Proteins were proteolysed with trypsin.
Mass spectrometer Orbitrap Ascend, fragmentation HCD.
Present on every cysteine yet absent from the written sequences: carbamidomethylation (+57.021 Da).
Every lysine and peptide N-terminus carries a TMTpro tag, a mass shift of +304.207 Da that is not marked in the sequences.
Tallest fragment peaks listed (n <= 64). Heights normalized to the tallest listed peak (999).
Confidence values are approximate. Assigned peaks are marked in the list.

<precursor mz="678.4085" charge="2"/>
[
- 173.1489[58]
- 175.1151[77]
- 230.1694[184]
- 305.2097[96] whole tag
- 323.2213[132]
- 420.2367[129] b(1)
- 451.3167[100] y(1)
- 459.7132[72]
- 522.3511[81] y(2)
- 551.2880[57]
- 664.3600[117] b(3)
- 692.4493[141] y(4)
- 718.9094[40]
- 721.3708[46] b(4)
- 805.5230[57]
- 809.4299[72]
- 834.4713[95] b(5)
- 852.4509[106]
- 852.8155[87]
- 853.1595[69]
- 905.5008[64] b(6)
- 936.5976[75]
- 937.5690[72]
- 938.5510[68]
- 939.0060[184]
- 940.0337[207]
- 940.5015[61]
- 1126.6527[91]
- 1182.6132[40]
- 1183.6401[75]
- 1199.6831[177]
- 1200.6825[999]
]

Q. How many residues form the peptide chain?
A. 7 residues long.

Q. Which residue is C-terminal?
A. Lysine (K)

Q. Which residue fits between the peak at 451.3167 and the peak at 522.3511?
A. A difference of 71.0344 is observed; it matches alanine (A), residue mass 71.0371.

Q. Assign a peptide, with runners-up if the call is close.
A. DMIGIAK - 99%

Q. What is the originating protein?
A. ATP-dependent RNA helicase DDX42 (DDX42, Q86XP3, Homo sapiens), residues 292 to 298 (not unique: other genes encoding it, 1).

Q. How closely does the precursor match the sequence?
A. The expected m/z is 678.4143, making the error -8.5 ppm.